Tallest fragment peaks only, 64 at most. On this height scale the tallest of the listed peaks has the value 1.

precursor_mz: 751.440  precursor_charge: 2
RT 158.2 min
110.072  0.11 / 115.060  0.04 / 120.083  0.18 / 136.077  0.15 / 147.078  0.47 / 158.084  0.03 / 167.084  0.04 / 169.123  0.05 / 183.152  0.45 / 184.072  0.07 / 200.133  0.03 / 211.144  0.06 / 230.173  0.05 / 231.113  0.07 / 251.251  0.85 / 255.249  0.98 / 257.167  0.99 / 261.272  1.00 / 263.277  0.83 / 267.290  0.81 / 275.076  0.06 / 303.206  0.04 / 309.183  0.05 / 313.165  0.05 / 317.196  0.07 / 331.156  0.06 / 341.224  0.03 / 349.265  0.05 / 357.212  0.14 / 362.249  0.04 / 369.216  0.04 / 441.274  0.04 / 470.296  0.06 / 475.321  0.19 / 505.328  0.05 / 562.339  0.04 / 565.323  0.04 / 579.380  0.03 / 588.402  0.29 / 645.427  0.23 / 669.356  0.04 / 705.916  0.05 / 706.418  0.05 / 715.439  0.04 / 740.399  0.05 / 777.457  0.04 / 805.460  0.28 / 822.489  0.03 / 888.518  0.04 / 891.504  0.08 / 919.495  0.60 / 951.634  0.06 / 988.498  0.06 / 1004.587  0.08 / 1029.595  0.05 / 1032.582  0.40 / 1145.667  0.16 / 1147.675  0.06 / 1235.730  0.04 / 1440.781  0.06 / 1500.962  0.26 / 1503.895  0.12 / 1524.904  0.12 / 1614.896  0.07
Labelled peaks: 147.078 = y1 +Q; 357.212 = y3 +PL; 470.296 = y4 +I; 475.321 = b2 +(tmtpro)-GL; 588.402 = b3 +L; 645.427 = b4 +G; 805.460 = b5 +C(cam); 919.495 = b6 +N; 1032.582 = b7 +I; 1145.667 = b8 +I; 777.457 = a5; 891.504 = a6; 1004.587 = a7
Best hit: (tmtpro)-GLLGC(cam)NIIPLQ (99%)
Mods: a TMTpro tag on the N-terminus and carbamidomethylation on C5; Elemental formula: C61[13C]7H117N15[15N]2O18S; Theoretical neutral mass: 1500.8659 Da; Bond coverage: 8 of 10; Source protein: 26S proteasome non-ATPase regulatory subunit 9 (Psmd9, G3H256); Location: 211-221; Species: Cricetulus griseus; Measured neutral mass: 1500.865 Da; Stretches of unproven order: G1-L2, P9-L10

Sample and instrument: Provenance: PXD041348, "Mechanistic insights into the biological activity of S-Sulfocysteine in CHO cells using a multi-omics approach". The sample comes from Cricetulus griseus. Recorded for this sample: run type: fraction series; strain: CHO-K1 GS; material: cells; extract: tryptic peptides, high pH reversed-phase fraction; fraction: fraction 4. The protein sample was treated with trypsin for digestion. Which instrument? timsTOF Pro.